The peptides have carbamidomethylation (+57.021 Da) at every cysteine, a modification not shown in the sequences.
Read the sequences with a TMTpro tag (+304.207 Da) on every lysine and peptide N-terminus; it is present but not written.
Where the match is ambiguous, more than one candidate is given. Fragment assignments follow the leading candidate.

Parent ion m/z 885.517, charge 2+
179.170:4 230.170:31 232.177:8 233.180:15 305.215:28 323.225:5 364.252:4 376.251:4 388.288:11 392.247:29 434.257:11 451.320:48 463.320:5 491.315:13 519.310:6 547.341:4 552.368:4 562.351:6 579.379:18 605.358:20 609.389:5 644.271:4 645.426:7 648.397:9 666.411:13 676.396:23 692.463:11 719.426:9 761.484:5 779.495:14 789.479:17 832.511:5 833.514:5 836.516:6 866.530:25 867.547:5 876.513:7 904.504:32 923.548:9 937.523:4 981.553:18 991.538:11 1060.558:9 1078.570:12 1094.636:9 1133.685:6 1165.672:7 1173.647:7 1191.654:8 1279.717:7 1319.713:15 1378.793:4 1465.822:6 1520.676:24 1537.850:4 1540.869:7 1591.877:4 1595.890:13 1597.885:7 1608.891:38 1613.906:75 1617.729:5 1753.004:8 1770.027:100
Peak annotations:
451.320: y1 +K
579.379: y2 +Q
692.463: y3 +L
779.495: y4 +S
866.530: y5 +S
981.553: y6 +D
1094.636: y7 +L
1165.672: y8 +A
1279.717: y9 +N
1378.793: y10 +V
392.247: b1 +S
491.315: b2 +V
605.358: b3 +N
676.396: b4 +A
789.479: b5 +L
904.504: b6 +D
991.538: b7 +S
1078.570: b8 +S
1191.654: b9 +L
1319.713: b10 +Q
562.351: y2-NH3
761.484: y4-H2O
1060.558: b8-H2O
1173.647: b9-H2O
364.252: a1
463.320: a2
648.397: a4
876.513: parent-H2O++
1770.027: parent
305.215: cleaved tag
Top hit: SVNALDSSLQK - almost certain
Protein match: Dedicator of cytokinesis protein 9 isoform X1 (DOCK9, A0A9F2MW45)
Residues: 1210-1220
Observed mass: 1769.019 Da
Order not shown by the fragments: none

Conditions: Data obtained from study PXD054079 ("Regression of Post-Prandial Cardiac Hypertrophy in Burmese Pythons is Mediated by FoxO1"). The analysed material came from Python bivittatus. Enzymatic digestion was performed using trypsin. MS used: Q Exactive HF-X. Multiply charged fragments may be listed at their singly charged m/z, since the data were charge-deconvoluted.